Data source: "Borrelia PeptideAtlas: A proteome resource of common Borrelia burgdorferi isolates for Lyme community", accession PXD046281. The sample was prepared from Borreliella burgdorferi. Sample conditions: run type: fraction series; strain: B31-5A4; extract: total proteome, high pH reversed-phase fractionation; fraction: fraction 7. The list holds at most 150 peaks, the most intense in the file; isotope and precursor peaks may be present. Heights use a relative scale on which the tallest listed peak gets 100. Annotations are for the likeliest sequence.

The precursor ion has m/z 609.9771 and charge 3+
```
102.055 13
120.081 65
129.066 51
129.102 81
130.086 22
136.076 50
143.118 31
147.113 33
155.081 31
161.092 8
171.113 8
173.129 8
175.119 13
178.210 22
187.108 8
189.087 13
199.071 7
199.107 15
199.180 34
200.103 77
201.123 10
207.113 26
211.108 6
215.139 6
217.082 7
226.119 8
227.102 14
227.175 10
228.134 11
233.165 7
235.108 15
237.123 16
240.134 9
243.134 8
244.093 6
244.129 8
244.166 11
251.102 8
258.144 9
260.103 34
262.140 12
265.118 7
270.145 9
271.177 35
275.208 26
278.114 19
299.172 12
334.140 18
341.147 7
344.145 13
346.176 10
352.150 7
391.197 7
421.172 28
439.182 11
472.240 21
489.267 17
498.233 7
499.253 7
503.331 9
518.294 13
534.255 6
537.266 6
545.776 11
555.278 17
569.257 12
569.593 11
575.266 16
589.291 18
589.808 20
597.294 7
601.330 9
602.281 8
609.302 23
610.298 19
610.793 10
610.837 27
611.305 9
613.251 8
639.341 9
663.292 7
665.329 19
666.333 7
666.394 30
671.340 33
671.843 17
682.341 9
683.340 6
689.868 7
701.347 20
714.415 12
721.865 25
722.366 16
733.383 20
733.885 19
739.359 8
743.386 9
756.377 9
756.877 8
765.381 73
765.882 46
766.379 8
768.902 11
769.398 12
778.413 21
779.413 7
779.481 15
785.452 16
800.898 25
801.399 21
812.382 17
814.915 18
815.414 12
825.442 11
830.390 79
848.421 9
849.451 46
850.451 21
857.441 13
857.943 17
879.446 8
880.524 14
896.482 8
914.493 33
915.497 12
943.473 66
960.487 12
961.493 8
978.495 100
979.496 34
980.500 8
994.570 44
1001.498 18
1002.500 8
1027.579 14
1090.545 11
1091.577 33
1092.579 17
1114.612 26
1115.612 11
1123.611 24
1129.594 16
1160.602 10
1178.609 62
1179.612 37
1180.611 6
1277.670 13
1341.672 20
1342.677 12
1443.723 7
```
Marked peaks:
y1 +K: 147.113
y2 +K: 275.208
y4 +QD: 518.294
y5 +M[Oxidation]: 665.329
y6 +L: 778.413
y7 +A: 849.451
y8 +E: 978.495
y9 +I: 1091.577
y10 +S: 1178.609
y10^2+: 589.808
y11 +Y: 1341.672
y11^2+: 671.340
y12^2+ +T: 721.865
y13^2+ +S: 765.381
y14^2+ +V: 814.915
b2 +AG: 129.066
b3 +A: 200.103
b4 +V: 299.172
y1-18: 129.102
y1-17: 130.086
y3-17^2+: 187.108
y5-64: 601.330
y6-64: 714.415
y7-64: 785.452
y8-64: 914.493
y8-18: 960.487
y9-64: 1027.579
y10-64: 1114.612
y10-18: 1160.602
y11-64: 1277.670
y11-64^2+: 639.341
y12-64^2+: 689.868
y13-64^2+: 733.383
y13-18^2+: 756.377
a4: 271.177
internal GAV: 228.134
internal AVS-18: 240.134
internal AVS: 258.144
internal STY-18: 334.140
internal STY: 352.150
internal STYS: 439.182
imm E: 102.055
imm Y: 136.076
y5 isotope: 666.333
y11^2+ isotope: 671.843
y12^2+ isotope: 722.366
y13-64^2+ isotope: 733.885
y13-18^2+ isotope: 756.877
y13^2+ isotope: 765.882
y13^2+ 2nd isotope: 766.379
y6 isotope: 779.413
y14^2+ isotope: 815.414
y7 isotope: 850.451
y8-64 isotope: 915.497
y8-18 isotope: 961.493
y8 isotope: 979.496
y8 2nd isotope: 980.500
y9 isotope: 1092.579
y10-64 isotope: 1115.612
y10 isotope: 1179.612
y10 2nd isotope: 1180.611
y11 isotope: 1342.677
Rank 1: AGAVSTYSIEALM[Oxidation]QDKK
Estimated confidence: 0.99
Formula: C78H130N20O28S
Cleavages seen: 14 of 16
Precursor neutral mass: 1826.909 Da
Stretches of unproven order: A1-G2, Q14-D15